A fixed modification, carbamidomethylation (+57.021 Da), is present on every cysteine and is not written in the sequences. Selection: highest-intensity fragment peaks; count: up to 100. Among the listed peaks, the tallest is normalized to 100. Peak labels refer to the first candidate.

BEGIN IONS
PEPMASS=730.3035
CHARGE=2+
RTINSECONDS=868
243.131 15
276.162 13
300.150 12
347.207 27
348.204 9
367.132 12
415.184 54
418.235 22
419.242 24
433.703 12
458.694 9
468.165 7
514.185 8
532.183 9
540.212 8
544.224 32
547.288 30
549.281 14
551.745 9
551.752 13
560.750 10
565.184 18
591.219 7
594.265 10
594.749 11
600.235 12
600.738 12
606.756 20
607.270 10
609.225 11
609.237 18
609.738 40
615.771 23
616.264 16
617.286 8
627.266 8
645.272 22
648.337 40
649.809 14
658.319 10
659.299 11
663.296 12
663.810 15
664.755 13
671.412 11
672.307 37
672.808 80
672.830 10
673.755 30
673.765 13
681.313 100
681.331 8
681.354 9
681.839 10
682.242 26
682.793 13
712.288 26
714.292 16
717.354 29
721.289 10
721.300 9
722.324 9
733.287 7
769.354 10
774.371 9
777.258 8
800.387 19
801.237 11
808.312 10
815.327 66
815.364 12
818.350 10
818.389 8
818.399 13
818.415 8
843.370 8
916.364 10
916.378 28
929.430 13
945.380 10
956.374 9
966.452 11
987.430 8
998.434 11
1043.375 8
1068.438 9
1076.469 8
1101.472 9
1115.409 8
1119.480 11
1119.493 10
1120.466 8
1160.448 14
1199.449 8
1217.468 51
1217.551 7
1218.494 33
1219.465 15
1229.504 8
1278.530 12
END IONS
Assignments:
- 276.16: y2
- 347.21: y3
- 418.24: y4
- 547.29: y5
- 648.34: y6
- 815.33: y7
- 916.38: y8
- 458.69: y8²⁺
- 1160.45: y10
- 1217.47: y11
- 609.24: y11²⁺
- 673.76: y12²⁺
- 243.13: b2
- 300.15: b3
- 415.18: b4
- 544.22: b5
- 645.27: b6
- 717.35: y7-H3PO4
- 818.40: y8-H3PO4
- 1119.49: y11-H3PO4
- 1199.45: y11-H2O
- 600.24: y11-H2O²⁺
- 664.76: y12-H2O²⁺
- 627.27: b6-H2O
- 714.29: b7-H3PO4
- 681.31: precursor-H3PO4²⁺
- 721.30: precursor-H2O²⁺
- 600.74: y11-H2O²⁺ M+1
Sequence: IEGDETS[Phospho]TEAATR
ID confidence: 0.90
Competing matches: IEGDETST[Phospho]EAATR, 0.05
Modified residues: phosphorylation on S7; Elemental formula: C54H91N16O29P; Error: +3.4 ppm; Intensity explained: 43%; Taxon: Homo sapiens; Precursor neutral mass: 1458.592 Da

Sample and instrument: The sample was obtained from Homo sapiens. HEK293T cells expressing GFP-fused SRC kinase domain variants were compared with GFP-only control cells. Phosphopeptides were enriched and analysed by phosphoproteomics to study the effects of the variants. The sample: strain: HEK293T; material: cell lysate; extract: TiO2 phosphopeptide enrichment. Protease: trypsin.